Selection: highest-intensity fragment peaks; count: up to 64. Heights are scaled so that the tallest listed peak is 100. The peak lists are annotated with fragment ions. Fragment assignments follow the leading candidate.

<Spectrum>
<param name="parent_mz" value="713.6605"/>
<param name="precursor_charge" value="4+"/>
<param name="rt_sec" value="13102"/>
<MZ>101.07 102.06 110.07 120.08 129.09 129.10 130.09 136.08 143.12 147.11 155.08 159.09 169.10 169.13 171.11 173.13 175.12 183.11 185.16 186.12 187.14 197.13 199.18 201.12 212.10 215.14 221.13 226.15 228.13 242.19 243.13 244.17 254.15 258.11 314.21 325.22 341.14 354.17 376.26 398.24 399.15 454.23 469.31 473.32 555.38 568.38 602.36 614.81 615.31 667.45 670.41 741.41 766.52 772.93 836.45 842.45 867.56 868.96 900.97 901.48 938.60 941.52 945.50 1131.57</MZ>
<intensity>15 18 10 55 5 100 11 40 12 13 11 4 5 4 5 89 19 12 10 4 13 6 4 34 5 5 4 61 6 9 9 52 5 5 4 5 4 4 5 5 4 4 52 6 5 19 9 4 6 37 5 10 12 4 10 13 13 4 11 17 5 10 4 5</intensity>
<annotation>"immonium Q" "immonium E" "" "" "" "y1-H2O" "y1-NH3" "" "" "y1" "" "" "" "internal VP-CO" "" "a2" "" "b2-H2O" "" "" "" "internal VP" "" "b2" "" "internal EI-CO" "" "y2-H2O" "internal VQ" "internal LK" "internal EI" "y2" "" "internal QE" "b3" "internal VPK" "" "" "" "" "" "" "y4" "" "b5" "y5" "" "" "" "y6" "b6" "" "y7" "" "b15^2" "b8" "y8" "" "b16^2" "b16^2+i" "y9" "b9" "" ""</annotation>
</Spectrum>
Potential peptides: {"SILKLDGDVLM[Oxidation]KDVQEIATVVVPKPK": "99%"}
Mods: oxidation on M11
Chemical formula: C128H223N31O39S
Calculated mass: 2850.6140 Da
Share of listed intensity explained: 70%
Precursor neutral mass: 2850.613 Da

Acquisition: Taxon: Homo sapiens. The sample: material: fibroblast cells; treatment: interleukin 1-beta; extract: nuclear protein fraction; method: data-dependent LC-MS/MS, Q Exactive, label-free. The proteins were cleaved with trypsin. Fragmentation technique: HCD.